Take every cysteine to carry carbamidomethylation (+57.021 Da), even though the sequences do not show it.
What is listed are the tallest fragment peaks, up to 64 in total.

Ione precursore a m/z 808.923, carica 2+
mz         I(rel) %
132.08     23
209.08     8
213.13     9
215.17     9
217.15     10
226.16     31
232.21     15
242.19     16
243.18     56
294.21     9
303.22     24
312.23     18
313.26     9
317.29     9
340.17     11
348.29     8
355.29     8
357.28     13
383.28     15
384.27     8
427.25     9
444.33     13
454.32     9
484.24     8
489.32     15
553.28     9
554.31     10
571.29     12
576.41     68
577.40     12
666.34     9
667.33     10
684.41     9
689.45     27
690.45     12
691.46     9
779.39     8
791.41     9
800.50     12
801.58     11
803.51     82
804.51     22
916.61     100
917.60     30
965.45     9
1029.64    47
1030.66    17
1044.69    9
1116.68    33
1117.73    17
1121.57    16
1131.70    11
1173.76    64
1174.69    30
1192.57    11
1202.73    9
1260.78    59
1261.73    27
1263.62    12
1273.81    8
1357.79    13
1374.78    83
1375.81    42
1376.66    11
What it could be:
* NQNSGSIINISSVAGR 99%
Formula: C65H113N23O25
Calculated mass: 1615.8278 Da
Source protein: Short-chain dehydrogenase/reductase SDR (Nmar_1321, A9A2H8)
Position in protein: 127-142
Protein's organism: Nitrosopumilus maritimus
Measured neutral mass: 1615.831 Da
Annotated peaks: {"232.21": "y2", "303.22": "y3", "489.32": "y5", "576.41": "y6", "689.45": "y7", "803.51": "y8", "916.61": "y9", "1029.64": "y10", "1116.68": "y11", "1173.76": "y12", "1260.78": "y13", "1374.78": "y14", "243.18": "b2", "357.28": "b3", "444.33": "b4", "226.16": "b2-NH3", "340.17": "b3-NH3", "427.25": "b4-NH3", "484.24": "b5-NH3", "571.29": "b6-NH3", "684.41": "b7-NH3", "215.17": "a2 or y2-NH3", "1357.79": "y14-NH3 or a14", "577.40": "y6+i", "690.45": "y7+i", "804.51": "y8+i", "917.60": "y9+i", "1030.66": "y10+i", "1117.73": "y11+i", "1174.69": "y12+i", "1261.73": "y13+i", "1375.81": "y14+i"}

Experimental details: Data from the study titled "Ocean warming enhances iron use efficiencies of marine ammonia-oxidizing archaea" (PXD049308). Taxon: Nitrosopumilus maritimus SCM1. The sample: strain: SCM1; material: whole cells; medium: trace metal clean medium with 1 mM ammonia. Proteins were cut into peptides with trypsin. Measurements were performed with Orbitrap Fusion as the instrument. Fragment m/z values are accurate only to about 0.5.